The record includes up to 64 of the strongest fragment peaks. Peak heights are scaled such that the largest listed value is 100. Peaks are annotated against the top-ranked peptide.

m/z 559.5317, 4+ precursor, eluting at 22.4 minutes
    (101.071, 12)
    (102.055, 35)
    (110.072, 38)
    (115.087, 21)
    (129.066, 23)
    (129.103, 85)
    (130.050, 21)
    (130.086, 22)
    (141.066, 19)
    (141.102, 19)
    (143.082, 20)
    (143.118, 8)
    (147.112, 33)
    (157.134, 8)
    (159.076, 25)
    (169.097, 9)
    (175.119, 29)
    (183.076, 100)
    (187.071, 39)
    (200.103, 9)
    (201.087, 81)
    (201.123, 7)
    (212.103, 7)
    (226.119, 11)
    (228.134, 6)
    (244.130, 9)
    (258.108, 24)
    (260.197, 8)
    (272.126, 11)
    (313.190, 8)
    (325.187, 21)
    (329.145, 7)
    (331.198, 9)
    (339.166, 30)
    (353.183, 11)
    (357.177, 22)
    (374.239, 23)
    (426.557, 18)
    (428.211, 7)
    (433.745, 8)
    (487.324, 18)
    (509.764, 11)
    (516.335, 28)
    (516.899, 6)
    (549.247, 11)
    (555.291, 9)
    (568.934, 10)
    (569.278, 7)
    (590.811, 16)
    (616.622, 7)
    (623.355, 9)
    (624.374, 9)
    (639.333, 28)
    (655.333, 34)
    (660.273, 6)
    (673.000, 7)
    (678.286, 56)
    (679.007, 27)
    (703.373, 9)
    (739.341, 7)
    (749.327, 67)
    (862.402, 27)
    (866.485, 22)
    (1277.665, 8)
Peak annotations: 101.071 (AG-CO internal), 102.055 (a1+), 110.072 (imm H), 115.087 (AA-CO internal), 129.066 (AG internal), 129.103 (y1-H2O+), 130.050 (b1+), 130.086 (y1-NH3+), 141.102 (PA-CO internal), 143.082 (AA internal), 147.112 (y1+), 159.076 (GE-CO internal), 169.097 (PA internal), 183.076 (b2-H2O+), 187.071 (GE internal), 200.103 (AAG internal), 201.087 (b2+), 226.119 (PAG internal), 228.134 (IN internal), 244.130 (a3+), 258.108 (AGE internal), 260.197 (y2+), 272.126 (b3+), 329.145 (b4+), 374.239 (y3+), 426.557 (y14+++), 433.745 (y9++), 487.324 (y4+), 555.291 (y12++), 590.811 (y13++), 624.374 (y5+), 639.333 (y14++), 655.333 (y20+++), 679.007 (y21+++), 703.373 (y15++), 866.485 (y9+), 1277.665 (y14+)
Possible peptides: {"(ac)-SAAGEEDKKPAGGEGGGAHINLK": 0.99}
Elemental formula: C93H151N29O35
Calculated monoisotopic mass: 2234.0927 Da
Share of listed intensity explained: 67%
Protein match: Small ubiquitin-related modifier 1 (SUMO1, P55857)
Protein positions: 2-24
Taxon: Oryza sativa
Precursor neutral mass: 2234.098 Da

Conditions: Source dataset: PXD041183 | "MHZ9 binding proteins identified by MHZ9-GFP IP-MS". Sample: Oryza sativa. Experimental condition: material: etiolated seedlings; treatment: ethylene; dose: 10 μL/L; time: 8 h ethylene, 2-day-old seedlings; extract: GFP-Trap immunoprecipitation. Proteolysis was carried out with trypsin. The peptides were measured on Q Exactive.